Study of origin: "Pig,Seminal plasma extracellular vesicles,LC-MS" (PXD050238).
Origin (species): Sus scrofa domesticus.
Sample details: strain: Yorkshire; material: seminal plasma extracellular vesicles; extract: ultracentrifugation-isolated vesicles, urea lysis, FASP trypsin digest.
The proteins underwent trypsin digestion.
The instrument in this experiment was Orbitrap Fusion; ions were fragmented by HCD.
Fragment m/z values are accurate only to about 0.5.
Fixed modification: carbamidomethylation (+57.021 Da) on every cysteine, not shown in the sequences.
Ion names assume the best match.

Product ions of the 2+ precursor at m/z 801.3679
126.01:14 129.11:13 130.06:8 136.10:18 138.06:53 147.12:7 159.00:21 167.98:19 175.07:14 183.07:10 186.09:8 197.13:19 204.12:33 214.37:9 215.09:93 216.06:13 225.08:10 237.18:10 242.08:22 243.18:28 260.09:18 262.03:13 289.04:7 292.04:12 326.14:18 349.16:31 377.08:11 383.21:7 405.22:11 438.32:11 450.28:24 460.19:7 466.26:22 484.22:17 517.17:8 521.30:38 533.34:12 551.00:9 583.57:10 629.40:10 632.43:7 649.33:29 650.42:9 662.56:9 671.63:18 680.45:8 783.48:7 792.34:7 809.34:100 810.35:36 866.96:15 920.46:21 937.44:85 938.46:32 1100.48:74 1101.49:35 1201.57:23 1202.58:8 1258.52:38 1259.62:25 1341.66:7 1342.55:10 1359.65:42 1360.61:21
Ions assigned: y7 = 809.34 | a2 = 215.09 | y8 = 937.44 | y9 = 1100.48 | y12 = 1359.65 | y11 = 1258.52 | y5 = 521.30 | y7 isotope = 810.35 | y9 isotope = 1101.49 | y8 isotope = 938.46 | y3 = 349.16 | y6 = 649.33 | b2 = 243.18 | y11 isotope = 1259.62 | y4 = 450.28 | y10 = 1201.57 | y12 isotope = 1360.61 | y8-NH3 = 920.46 | b3-H2O = 326.14 | imm. Y = 136.10 | b5-H2O = 484.22 | y1 = 175.07 | y2 = 262.03 | y7^2+ = 405.22 | y12-NH3 = 1342.55 | b2-H2O = 225.08 | y9^2+ = 551.00 | y6 isotope = 650.42 | y10 isotope = 1202.58 | y12^2+ = 680.45 | y12-H2O = 1341.66 | b4-H2O = 383.21 | y6-NH3 = 632.43 | y8-H2O^2+ = 460.19
Suggested sequence: EITGTYQCQATSSR
Est. probability: 0.99
PTMs: only the fixed ones
Molecular formula: C64H104N20O26S
Bond coverage: 12 of 13
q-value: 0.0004